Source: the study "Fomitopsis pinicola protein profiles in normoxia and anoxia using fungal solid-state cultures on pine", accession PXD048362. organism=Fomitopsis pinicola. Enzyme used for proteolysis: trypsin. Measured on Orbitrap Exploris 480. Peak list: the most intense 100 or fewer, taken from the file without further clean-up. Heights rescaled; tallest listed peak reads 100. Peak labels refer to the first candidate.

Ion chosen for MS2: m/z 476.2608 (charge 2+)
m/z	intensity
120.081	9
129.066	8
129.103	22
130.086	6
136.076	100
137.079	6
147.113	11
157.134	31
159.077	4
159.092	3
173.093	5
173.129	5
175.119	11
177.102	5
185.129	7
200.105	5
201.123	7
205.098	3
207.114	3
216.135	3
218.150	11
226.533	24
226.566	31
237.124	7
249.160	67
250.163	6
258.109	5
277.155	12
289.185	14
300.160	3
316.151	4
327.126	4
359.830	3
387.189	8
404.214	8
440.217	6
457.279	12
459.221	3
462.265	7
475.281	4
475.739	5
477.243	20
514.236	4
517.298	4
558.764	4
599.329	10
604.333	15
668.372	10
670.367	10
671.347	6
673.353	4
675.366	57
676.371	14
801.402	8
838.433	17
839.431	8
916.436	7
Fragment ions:
129.103,y1-H2O
130.086,y1-NH3
136.076,Y immonium
137.079,Y immonium M+1
147.113,y1
159.077,int(AS)
201.123,y2-NH3
218.150,y2
249.160,a2
250.163,a2 M+1
258.109,int(DAA)
277.155,b2
289.185,y3
316.151,int(SLD)
387.189,y4-NH3
404.214,y4
517.298,y5
604.333,y6
675.366,y7
676.371,y7 M+1
838.433,y8
839.431,y8 M+1
Candidate: LYASLDAAK
Assignment confidence: 0.99
Mods: none
Monoisotopic mass: 950.5073 Da
Precursor error: -0.3 ppm
Matched intensity: 58%
Bond coverage: 8 of 8
Order not shown by the fragments: none
Likely also present: ALGAAEDMAHSSLR/3 at m/z 476.90, with y1 175.119, b2 185.129, y4 462.265, y5 599.329, y6 670.367, y7 801.402, y8 916.436